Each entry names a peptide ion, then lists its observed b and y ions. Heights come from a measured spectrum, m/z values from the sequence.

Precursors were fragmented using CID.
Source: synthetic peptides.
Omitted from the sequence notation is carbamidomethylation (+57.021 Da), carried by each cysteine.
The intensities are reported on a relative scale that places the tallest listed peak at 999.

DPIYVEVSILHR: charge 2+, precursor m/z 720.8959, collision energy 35
213.087 7 b2
312.178 113 y2
326.171 200 b3
425.262 217 y3
427.248 18 y7++
476.782 19 y8++
489.234 283 b4
538.346 195 y4
558.314 249 y9++
588.303 254 b5
614.856 169 y10++
625.378 479 y5
633.840 8 b11++
663.382 999 y11++
724.446 29 y6
816.414 218 b7
853.489 627 y7
903.446 84 b8
952.557 743 y8
1016.530 26 b9
1115.621 554 y9
1129.614 82 b10
1228.705 42 y10
1266.673 105 b11

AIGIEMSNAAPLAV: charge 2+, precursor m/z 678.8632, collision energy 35
242.150 7 b3
302.207 10 y3
355.234 16 b4
399.260 631 y4
470.297 152 y5
484.277 29 b5
541.334 30 y6
615.317 71 b6
655.377 50 y7
702.349 25 b7
742.409 42 y8
816.392 19 b8
873.450 30 y9
887.429 175 b9
958.466 999 b10
1002.492 24 y10
1055.519 15 b11
1115.577 2 y11
1168.603 161 b12
1172.598 1 y12
1239.640 23 b13

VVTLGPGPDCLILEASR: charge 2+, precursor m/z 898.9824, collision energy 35
262.151 8 y2
300.192 26 b3
333.188 67 y3
413.276 38 b4
462.231 92 y4
470.297 103 b5
567.350 3 b6
575.315 202 y5
587.300 18 y10++
615.811 19 y11++
624.372 34 b7
664.337 999 y12++
688.399 62 y6
692.848 739 y13++
749.390 421 y14++
799.914 743 y15++
801.483 25 y7
836.451 19 b9
849.448 24 y16++
961.514 65 y8
996.482 8 b10
1076.541 10 y9
1109.566 34 b11
1173.593 222 y10
1222.650 114 b12
1230.615 102 y11
1327.667 970 y12
1335.734 82 b13
1384.689 679 y13
1464.777 82 b14
1497.773 30 y14
1535.814 31 b15
1598.821 20 y15
1622.846 19 b16

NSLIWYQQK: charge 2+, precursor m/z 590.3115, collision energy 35
202.082 56 b2
275.171 24 y2
315.166 445 b3
403.230 101 y3
428.250 431 b4
433.232 5 y6++
489.774 50 y7++
533.290 15 y8++
566.293 285 y4
614.330 109 b5
752.373 999 y5
777.393 77 b6
865.457 552 y6
905.452 33 b7
978.541 152 y7
1033.510 58 b8
1065.573 2 y8

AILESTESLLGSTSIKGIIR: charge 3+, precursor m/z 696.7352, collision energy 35
201.147 1 y3++
288.203 3 y2
298.213 33 b3
350.247 3 y6++
393.763 7 y7++
401.287 4 y3
427.255 42 b4
444.287 8 y8++
458.309 12 y4
487.803 20 y9++
514.287 16 b5
516.314 85 y10++
572.856 31 y11++
586.404 10 y5
615.335 16 b6
629.398 174 y12++
672.914 120 y13++
699.488 1 y6
737.435 56 y14++
744.377 14 b7
786.520 6 y7
787.959 72 y15++
815.949 11 b16++
831.409 468 b8
831.475 468 y16++
844.459 7 b17++
887.567 44 y8
895.997 461 y17++
901.001 4 b18++
944.494 28 b9
952.539 999 y18++
957.543 6 b19++
974.599 2 y9
1009.081 3 y19++
1031.621 3 y10
1057.578 12 b10
1114.599 7 b11
1144.705 1 y11
1201.631 1 b12
1257.789 1 y12
1344.821 1 y13